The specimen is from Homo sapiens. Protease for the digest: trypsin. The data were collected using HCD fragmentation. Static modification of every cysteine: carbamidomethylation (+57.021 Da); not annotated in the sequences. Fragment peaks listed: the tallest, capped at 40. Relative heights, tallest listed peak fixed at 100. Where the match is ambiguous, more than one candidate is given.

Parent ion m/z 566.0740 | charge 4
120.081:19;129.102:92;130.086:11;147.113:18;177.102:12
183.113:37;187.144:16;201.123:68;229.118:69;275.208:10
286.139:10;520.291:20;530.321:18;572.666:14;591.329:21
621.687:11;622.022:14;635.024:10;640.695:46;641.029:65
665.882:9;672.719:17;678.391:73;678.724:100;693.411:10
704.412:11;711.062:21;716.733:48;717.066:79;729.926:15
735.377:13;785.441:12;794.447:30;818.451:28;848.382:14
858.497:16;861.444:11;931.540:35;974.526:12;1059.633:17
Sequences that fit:
1. LDLGFKEGQTIKLNIANMKK (0.99)
Calculated monoisotopic mass: 2260.2613 Da
Bond coverage: 15 of 19
Source protein: Adaptin ear-binding coat-associated protein 2 (NECAP2, Q9NVZ3)
Location: 148-167
Taxon: Homo sapiens
Fragment matches:
120.081:19 immonium F;129.102:92 y1-H2O;130.086:11 y1-NH3;147.113:18 y1;177.102:12 none
183.113:37 none;187.144:16 none;201.123:68 a2;229.118:69 b2;275.208:10 y2
286.139:10 int(DLG);520.291:20 y4;530.321:18 y9²⁺;572.666:14 y15³⁺;591.329:21 y5
621.687:11 y16³⁺;622.022:14 y16³⁺ iso1;635.024:10 none;640.695:46 y17³⁺;641.029:65 y17³⁺ iso1
665.882:9 none;672.719:17 none;678.391:73 y18³⁺;678.724:100 y18³⁺ iso1;693.411:10 none
704.412:11 y6;711.062:21 none;716.733:48 y19³⁺;717.066:79 y19³⁺ iso1;729.926:15 y13²⁺
735.377:13 none;785.441:12 y14-H2O²⁺;794.447:30 y14²⁺;818.451:28 y7;848.382:14 none
858.497:16 y15²⁺;861.444:11 none;931.540:35 y8;974.526:12 none;1059.633:17 y9